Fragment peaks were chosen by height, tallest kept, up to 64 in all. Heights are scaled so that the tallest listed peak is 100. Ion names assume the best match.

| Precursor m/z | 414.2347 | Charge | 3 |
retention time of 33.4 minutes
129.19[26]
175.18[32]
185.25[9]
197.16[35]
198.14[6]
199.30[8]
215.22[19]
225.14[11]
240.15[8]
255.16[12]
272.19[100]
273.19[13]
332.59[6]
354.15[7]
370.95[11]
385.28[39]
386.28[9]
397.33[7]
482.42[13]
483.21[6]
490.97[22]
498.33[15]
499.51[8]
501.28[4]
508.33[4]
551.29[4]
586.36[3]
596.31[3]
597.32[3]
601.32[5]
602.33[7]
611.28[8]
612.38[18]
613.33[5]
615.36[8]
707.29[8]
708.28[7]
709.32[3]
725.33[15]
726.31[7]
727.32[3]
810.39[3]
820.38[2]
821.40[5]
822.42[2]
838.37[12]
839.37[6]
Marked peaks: {"y1 +R": 175.18, "y2 +P": 272.19, "y3 +L": 385.28, "y4 +I": 498.33, "y5 +N": 612.38, "y6^2 +K": 370.95, "b4": 501.28, "y2-NH3": 255.16, "y8-H2O^2": 490.97, "b2-H2O": 225.14, "b3-H2O": 354.15, "b5-H2O": 611.28, "b6-H2O": 725.33, "b7-H2O": 838.37, "a2": 215.22, "y3+i": 386.28, "y5+i": 613.33, "b7-H2O+i": 839.37}
Leading candidate: ELEEKNILPR
Conf.: secure
Close rivals: none found
Mods: none
Calculated mass: 1239.6823 Da
Mass error: -0.0 ppm
Explained intensity: 61%
Bond coverage: 6 of 9
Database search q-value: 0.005
Neutral mass: 1239.682 Da

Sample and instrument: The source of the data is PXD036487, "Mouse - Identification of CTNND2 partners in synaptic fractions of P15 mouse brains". Sample from Mus musculus. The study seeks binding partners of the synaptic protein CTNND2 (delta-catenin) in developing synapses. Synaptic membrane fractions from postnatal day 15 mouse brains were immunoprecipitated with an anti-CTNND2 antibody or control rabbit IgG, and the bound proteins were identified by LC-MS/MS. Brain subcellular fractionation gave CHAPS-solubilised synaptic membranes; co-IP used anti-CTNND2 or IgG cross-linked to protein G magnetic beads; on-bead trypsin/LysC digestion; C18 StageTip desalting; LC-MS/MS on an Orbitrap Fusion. Sample conditions: strain: Swiss; material: brain synaptic membrane fraction; time: postnatal day 15. enzyme=trypsin. MS/MS on Orbitrap Fusion, fragmentation by HCD. Expect fragment mass errors of up to 0.5 m/z.